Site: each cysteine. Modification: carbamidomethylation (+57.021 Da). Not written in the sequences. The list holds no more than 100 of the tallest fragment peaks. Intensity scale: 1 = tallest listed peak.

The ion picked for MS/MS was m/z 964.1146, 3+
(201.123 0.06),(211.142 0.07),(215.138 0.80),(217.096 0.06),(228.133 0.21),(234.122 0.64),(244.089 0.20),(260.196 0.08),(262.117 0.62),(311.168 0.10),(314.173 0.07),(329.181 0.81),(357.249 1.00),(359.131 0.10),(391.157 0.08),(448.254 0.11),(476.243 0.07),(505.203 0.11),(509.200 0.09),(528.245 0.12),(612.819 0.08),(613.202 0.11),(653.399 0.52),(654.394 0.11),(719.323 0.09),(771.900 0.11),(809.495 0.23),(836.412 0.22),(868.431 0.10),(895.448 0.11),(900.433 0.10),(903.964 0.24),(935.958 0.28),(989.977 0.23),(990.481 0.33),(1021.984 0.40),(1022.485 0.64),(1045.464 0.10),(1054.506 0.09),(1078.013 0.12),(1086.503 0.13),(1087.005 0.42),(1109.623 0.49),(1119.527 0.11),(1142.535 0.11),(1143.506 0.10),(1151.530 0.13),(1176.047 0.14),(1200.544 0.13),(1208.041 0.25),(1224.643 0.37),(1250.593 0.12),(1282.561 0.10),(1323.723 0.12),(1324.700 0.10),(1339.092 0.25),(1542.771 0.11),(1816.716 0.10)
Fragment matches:
y2 +LK 260.196
y3 +P 357.249
y6 +PAQ 653.399
y7 +R 809.495
y9 +NW 1109.623
y10 +D 1224.643
y10 2+ 612.819
y11 +V 1323.723
y15 2+ 900.433
y16 2+ +A 935.958
y18 2+ +GD 1021.984
y19 2+ +E 1086.503
y21 2+ +NE 1208.041
b2 +TL 215.138
b3 +N 329.181
b4 +F 476.243
b6 +NE 719.323
y16-CH4SO 2+ 903.964
y18-CH4SO 2+ 989.977
y19-CH4SO 2+ 1054.506
y21-CH4SO 2+ 1176.047
b3-H2O 311.168
a4 448.254
PL internal 211.142
LN internal 228.133
NF-CO internal 234.122
NF internal 262.117
FNE internal 391.157
NFNE internal 505.203
y18-CH4SO 2+ isotope 990.481
y18 2+ isotope 1022.485
Interpretation: TLNFNEEGDAEEAM(ox)VDNWRPAQPLK
Confidence in the match: 0.99
Also possible: none
Calculated monoisotopic mass: 2889.3239 Da; Matched intensity: 73%; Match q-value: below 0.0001; Protein: Carbonic anhydrase 2 (Ca2, P00920); Species: Mus musculus; Measured neutral mass: 2889.322 Da

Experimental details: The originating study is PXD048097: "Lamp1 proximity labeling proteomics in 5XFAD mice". The sample was prepared from Mus musculus. The sample: treatment: proximity labeling with Lamp1 bait. The proteins had been digested by trypsin. Acquisition details: instrument Q Exactive, fragmentation HCD.